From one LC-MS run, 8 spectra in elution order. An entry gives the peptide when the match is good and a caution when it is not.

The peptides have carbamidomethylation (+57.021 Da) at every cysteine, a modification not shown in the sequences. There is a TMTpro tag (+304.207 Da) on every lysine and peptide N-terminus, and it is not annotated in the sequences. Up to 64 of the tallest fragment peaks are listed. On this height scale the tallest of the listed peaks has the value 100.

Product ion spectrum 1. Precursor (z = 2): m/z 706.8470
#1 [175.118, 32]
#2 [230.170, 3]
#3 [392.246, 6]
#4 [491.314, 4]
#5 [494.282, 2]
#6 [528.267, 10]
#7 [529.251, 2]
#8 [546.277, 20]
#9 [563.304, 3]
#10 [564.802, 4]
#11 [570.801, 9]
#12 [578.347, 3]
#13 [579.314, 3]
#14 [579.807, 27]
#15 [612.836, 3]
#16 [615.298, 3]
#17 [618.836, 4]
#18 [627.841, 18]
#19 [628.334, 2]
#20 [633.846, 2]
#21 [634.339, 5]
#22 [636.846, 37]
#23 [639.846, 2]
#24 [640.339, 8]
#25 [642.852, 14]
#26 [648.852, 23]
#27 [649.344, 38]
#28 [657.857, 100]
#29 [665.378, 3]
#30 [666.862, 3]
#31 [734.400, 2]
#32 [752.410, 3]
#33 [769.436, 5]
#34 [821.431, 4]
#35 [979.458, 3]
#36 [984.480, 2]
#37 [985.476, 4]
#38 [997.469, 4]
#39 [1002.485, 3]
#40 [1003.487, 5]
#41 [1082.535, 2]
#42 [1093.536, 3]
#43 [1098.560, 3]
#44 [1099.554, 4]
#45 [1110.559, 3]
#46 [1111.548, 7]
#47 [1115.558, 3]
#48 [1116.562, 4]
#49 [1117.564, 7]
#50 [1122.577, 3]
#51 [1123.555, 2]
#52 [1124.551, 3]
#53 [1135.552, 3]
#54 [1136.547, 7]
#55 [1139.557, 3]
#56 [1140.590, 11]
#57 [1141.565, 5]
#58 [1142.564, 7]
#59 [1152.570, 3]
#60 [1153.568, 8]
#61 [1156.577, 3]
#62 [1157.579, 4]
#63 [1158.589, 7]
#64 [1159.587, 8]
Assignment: SVSSSS[+79.9663]YRR
Confidence: 0.95
Peak labels:
175.118 y1
392.246 b1
491.314 b2
494.282 y3
563.304 y4-H3PO4
570.801 b8-H3PO4^2
578.347 b3
657.857 prec-H3PO4^2
665.378 b4
734.400 b5-H2O
752.410 b5
821.431 b6-H3PO4
1140.590 b8-H3PO4

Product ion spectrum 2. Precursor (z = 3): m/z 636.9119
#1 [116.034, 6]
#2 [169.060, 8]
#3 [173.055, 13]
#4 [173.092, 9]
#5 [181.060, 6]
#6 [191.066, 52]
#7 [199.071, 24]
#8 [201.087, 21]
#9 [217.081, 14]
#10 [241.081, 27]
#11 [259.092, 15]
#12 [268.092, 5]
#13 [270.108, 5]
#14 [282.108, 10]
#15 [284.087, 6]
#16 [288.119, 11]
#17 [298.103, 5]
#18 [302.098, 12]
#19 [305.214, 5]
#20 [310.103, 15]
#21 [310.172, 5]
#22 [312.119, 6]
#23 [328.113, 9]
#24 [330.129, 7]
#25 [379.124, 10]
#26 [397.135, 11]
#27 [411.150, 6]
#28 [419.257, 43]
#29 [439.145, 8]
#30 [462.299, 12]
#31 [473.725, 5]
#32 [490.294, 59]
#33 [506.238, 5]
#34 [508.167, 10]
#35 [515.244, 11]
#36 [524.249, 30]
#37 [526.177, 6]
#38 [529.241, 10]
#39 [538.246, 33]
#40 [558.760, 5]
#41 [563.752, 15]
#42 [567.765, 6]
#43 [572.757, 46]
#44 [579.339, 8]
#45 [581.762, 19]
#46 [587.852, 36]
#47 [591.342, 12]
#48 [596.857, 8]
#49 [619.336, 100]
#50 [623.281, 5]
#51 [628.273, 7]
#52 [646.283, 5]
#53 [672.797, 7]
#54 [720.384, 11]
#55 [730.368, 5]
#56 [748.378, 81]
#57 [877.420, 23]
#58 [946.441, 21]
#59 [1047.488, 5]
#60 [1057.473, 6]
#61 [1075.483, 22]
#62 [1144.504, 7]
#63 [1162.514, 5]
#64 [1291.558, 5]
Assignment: NAEEES[+79.9663]ESEAEEGD
Confidence: 0.99
Peak labels:
116.034 y1-H2O
173.055 y2-H2O
173.092 internal AE-CO
191.066 y2
199.071 internal ES-H2O
201.087 internal AE
217.081 internal ES
241.081 internal EE-H2O
259.092 internal EE
270.108 internal SEA-H2O
288.119 internal SEA
302.098 y3-H2O
305.214 intact tag
312.119 internal AEE-H2O
330.129 internal AEE
419.257 b1
462.299 a2
490.294 b2
591.342 a3
619.336 b3
720.384 a4
730.368 b4-H2O
748.378 b4
877.420 b5
946.441 b6-H3PO4
1075.483 b7-H3PO4
1162.514 b8-H3PO4
1291.558 b9-H3PO4

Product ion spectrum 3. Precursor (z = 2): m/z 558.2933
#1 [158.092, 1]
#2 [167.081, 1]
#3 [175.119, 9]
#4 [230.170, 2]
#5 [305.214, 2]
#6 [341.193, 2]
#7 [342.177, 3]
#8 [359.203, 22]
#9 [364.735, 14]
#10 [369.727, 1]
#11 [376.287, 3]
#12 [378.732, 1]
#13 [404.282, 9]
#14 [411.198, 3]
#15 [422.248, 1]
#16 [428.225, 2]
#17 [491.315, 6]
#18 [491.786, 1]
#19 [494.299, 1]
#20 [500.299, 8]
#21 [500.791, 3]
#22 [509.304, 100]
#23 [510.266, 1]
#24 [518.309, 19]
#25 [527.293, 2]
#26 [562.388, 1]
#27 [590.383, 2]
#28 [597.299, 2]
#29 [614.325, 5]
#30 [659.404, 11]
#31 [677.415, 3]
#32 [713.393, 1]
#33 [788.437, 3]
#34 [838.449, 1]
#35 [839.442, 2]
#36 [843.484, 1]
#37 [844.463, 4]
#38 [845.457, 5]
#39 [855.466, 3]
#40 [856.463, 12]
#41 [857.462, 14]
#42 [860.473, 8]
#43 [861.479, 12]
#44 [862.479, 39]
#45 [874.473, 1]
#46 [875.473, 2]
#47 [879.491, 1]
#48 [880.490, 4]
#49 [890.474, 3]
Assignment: VSS[+79.9663]VPSR
Confidence: 0.80
Next best: VSVS[+79.9663]PSR (0.15)
The order of two neighbouring residues is in doubt.
Peak labels (best match):
158.092 y1-NH3
175.119 y1
305.214 intact tag
341.193 y3-H2O
342.177 y3-NH3
359.203 y3
376.287 a1
404.282 b1
491.315 b2
509.304 prec-H3PO4^2
527.293 y5-H3PO4
614.325 y6-H3PO4
659.404 b4-H3PO4
843.484 b6-H3PO4

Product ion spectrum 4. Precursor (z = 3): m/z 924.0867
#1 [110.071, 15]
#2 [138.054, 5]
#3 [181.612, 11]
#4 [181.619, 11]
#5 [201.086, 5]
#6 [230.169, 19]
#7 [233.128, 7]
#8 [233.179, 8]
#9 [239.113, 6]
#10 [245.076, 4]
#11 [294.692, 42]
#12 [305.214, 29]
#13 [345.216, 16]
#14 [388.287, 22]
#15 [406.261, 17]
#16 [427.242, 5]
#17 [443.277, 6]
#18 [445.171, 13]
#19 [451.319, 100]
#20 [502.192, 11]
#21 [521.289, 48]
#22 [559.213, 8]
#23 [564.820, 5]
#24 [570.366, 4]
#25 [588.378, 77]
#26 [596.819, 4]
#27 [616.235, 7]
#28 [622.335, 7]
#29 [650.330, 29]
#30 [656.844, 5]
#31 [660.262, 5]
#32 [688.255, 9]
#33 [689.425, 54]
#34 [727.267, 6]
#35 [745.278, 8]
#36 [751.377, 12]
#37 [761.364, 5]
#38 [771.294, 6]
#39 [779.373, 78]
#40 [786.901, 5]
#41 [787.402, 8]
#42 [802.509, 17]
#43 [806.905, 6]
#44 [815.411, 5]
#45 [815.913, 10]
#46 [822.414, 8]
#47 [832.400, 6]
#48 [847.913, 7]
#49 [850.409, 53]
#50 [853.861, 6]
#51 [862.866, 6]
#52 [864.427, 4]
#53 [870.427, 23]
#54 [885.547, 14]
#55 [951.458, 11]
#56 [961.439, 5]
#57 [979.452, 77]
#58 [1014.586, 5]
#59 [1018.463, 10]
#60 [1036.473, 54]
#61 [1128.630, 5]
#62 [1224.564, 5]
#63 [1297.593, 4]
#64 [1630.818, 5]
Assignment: TDEEAEGPYS[+79.9663]DNEM[+15.9949]LTHK
Confidence: 0.90
Next best: TDEEAEGPY[+79.9663]SDNEM[+15.9949]LTHK (0.10)
These differ only in where the modification sits.
Peak labels (best match):
110.071 H immonium
201.086 internal EA
239.113 internal TH
245.076 internal DE
294.692 y2^2
305.214 intact tag
345.216 y3^2
406.261 b1
451.319 y1
521.289 b2
564.820 y7-CH4SO^2
570.366 y2-H2O
588.378 y2
596.819 y7^2
622.335 a3
650.330 b3
689.425 y3
751.377 a4
761.364 b4-H2O
779.373 b4
802.509 y4
822.414 a5
832.400 b5-H2O
850.409 b5
885.547 y5-CH4SO
951.458 a6
961.439 b6-H2O
979.452 b6
1014.586 y6-CH4SO
1018.463 b7-H2O
1036.473 b7
1128.630 y7-CH4SO

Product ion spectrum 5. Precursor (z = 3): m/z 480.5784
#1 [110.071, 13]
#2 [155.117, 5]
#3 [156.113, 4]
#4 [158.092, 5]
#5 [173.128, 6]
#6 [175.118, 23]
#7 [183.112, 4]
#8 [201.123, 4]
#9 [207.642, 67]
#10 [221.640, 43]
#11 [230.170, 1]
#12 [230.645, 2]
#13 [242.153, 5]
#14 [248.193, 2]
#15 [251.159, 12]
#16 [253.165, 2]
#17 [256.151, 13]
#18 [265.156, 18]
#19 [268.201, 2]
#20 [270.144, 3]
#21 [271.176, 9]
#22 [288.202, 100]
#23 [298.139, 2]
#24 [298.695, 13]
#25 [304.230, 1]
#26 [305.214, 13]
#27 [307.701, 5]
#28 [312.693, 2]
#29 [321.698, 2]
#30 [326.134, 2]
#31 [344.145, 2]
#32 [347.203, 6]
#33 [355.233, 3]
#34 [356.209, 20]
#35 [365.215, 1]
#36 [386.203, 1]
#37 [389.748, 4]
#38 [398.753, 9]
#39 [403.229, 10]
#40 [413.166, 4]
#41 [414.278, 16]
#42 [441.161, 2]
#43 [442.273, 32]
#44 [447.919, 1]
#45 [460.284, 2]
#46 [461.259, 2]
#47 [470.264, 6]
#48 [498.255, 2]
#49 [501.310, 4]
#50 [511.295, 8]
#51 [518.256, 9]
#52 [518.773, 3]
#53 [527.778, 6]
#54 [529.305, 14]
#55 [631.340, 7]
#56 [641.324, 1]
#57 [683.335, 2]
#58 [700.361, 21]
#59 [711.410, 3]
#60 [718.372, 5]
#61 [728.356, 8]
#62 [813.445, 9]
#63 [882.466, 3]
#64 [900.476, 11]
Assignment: HSLS[+79.9663]LDDIR
Confidence: 0.98
Peak labels:
110.071 H immonium
158.092 y1-NH3
173.128 internal SL-CO
175.118 y1
183.112 internal SL-H2O
201.123 internal SL
221.640 b1^2
256.151 b2-H2O^2
265.156 b2^2
271.176 y2-NH3
288.202 y2
305.214 intact tag
312.693 b3-H2O^2
321.698 b3^2
344.145 internal LDD
356.209 b4-H3PO4^2
386.203 y3-NH3
403.229 y3
414.278 a1
442.273 b1
447.919 prec-H3PO4^3
470.264 b6-H3PO4^2
501.310 a2
511.295 b2-H2O
518.256 y4
527.778 b7-H3PO4^2
529.305 b2
631.340 y5
700.361 y6-H3PO4
711.410 b4-H3PO4
813.445 y7-H3PO4
900.476 y8-H3PO4

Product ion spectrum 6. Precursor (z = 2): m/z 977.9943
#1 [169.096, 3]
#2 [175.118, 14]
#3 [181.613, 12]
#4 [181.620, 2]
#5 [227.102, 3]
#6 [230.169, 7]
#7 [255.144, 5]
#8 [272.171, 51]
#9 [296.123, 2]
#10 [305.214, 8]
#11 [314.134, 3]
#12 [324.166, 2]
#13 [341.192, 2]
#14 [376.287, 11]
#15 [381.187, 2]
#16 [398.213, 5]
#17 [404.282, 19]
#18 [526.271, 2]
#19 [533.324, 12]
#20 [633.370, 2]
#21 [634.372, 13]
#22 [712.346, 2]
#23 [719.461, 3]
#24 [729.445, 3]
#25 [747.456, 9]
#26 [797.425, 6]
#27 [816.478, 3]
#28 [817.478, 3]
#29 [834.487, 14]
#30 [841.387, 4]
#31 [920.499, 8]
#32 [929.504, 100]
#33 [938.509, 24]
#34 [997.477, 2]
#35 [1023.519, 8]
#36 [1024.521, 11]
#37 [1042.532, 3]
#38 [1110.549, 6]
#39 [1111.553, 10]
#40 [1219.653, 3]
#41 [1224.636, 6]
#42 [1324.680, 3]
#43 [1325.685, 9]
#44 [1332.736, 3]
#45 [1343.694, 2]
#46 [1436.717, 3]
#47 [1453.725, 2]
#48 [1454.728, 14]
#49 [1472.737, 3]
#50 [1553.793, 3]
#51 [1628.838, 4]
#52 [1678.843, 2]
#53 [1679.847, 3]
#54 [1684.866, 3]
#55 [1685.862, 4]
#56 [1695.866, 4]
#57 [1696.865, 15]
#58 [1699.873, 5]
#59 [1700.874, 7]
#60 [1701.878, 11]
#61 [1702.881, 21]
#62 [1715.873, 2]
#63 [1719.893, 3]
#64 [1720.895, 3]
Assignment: VETLSPESALQGS[+79.9663]PR
Confidence: 0.99
Peak labels:
175.118 y1
255.144 y2-NH3
272.171 y2
296.123 internal SPE-H2O
305.214 intact tag
314.134 internal SPE
341.192 y3-H3PO4
376.287 a1
398.213 y4-H3PO4
404.282 b1
526.271 y5-H3PO4
533.324 b2
634.372 b3
719.461 a4
729.445 b4-H2O
747.456 b4
797.425 y8-H3PO4
816.478 b5-H2O
817.478 b5-H2O 13C
834.487 b5
1023.519 y10-H3PO4
1110.549 y11-H3PO4
1324.680 y13-H3PO4
1453.725 y14-H3PO4

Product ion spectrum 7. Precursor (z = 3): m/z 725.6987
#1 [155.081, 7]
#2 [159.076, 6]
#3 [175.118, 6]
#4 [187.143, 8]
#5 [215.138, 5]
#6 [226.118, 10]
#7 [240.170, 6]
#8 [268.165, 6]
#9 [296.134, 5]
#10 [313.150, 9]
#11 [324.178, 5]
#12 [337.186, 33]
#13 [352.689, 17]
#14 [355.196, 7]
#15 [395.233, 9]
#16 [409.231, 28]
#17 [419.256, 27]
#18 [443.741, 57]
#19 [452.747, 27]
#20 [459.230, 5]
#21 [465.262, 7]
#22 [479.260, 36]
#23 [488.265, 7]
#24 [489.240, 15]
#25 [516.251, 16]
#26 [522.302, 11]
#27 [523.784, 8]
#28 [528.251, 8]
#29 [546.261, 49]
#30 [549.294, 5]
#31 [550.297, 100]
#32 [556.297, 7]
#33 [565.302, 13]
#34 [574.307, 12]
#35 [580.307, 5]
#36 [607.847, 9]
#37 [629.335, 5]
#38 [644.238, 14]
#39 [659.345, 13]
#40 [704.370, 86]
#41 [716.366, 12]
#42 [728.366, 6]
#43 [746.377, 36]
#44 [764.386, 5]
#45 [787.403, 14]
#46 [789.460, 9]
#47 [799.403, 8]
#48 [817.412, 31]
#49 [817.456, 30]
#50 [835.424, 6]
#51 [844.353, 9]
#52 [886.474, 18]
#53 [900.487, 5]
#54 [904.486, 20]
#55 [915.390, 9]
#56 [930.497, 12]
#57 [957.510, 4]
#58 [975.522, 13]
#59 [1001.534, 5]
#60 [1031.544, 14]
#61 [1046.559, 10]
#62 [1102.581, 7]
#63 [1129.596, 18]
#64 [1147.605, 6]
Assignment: NMPGLSAATLASLGGTS[+79.9663]SR
Confidence: 0.40
Next best: NMPGLSAATLASLGGTSS[+79.9663]R (0.40); NMPGLSAATLASLGGT[+79.9663]SSR (0.20)
These differ only in where the modification sits.
Peak labels (best match):
155.081 internal PG
159.076 internal SA
175.118 y1
187.143 internal TL-CO
215.138 internal TL
268.165 internal PGL
355.196 internal PGLS
419.256 b1
489.240 y5-H3PO4
522.302 a2
546.261 y6-H3PO4
550.297 b2
629.335 b3-H2O
644.238 y6
659.345 y7-H3PO4
704.370 b4
746.377 y8-H3PO4
789.460 a5
817.412 y9-H3PO4
817.456 b5
844.353 y8
886.474 b6-H2O
904.486 b6
915.390 y9
930.497 y10-H3PO4
957.510 b7-H2O
975.522 b7
1031.544 y11-H3PO4
1046.559 b8
1102.581 y12-H3PO4
1129.596 b9-H2O
1147.605 b9

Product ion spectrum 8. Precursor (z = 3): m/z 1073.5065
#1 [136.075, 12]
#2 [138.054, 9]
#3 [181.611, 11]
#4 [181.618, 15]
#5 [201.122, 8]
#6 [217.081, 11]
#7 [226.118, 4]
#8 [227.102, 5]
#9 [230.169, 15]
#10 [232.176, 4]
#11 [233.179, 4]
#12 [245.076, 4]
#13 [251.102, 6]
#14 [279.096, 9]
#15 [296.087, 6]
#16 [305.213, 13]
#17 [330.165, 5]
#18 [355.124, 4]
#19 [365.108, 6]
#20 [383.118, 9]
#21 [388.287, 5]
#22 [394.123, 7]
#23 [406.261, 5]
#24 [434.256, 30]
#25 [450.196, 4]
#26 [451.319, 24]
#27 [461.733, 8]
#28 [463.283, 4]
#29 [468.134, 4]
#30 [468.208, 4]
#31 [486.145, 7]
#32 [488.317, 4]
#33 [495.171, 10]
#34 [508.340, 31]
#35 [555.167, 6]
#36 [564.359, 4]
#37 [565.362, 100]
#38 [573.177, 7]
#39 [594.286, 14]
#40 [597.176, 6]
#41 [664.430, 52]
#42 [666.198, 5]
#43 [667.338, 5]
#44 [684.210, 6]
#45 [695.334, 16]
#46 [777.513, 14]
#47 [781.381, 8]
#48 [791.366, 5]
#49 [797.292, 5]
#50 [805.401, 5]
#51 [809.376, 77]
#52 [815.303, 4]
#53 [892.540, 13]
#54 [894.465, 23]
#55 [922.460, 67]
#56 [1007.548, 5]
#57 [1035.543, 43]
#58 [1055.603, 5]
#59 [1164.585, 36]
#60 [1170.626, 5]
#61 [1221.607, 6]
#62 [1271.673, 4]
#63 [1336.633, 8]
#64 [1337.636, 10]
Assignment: ECTNILEGDESDS[+79.9663]LTDYDIVGGK
Confidence: 0.50
Next best: ECTNILEGDES[+79.9663]DSLTDYDIVGGK (0.50)
These differ only in where the modification sits.
Peak labels (best match):
136.075 Y immonium
217.081 internal ES
245.076 internal DE
251.102 internal DY-CO
279.096 internal DY
305.213 intact tag
330.165 internal LTD
394.123 internal DYD
406.261 a1
434.256 b1
451.319 y1
495.171 internal TDYD
508.340 y2
565.362 y3
594.286 b2
664.430 y4
667.338 a3
695.334 b3
777.513 y5
781.381 a4
791.366 b4-H2O
809.376 b4
892.540 y6
894.465 a5
922.460 b5
1007.548 a6
1035.543 b6
1055.603 y7
1164.585 b7
1170.626 y8
1221.607 b8
1271.673 y9
1336.633 b9
1337.636 b9 13C

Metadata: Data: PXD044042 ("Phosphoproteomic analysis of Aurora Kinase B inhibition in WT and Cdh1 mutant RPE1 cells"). The sample is from Homo sapiens. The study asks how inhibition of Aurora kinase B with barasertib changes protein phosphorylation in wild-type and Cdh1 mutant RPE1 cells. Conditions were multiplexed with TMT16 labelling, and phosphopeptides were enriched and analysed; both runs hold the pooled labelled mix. Urea lysis, reduction/alkylation, LysC/trypsin digestion, TMT16 labelling, pooling, Fe-NTA phosphopeptide enrichment, StageTip desalting; hrMS2 on Orbitrap Eclipse (flow-through fractionated by basic reverse phase for RTS-SPS-MS3). Experimental condition: strain: RPE1; material: cells; tmt mix: wild type and Cdh1 mutant, barasertib and untreated. Digestion: trypsin. These are HCD spectra acquired on Orbitrap Eclipse.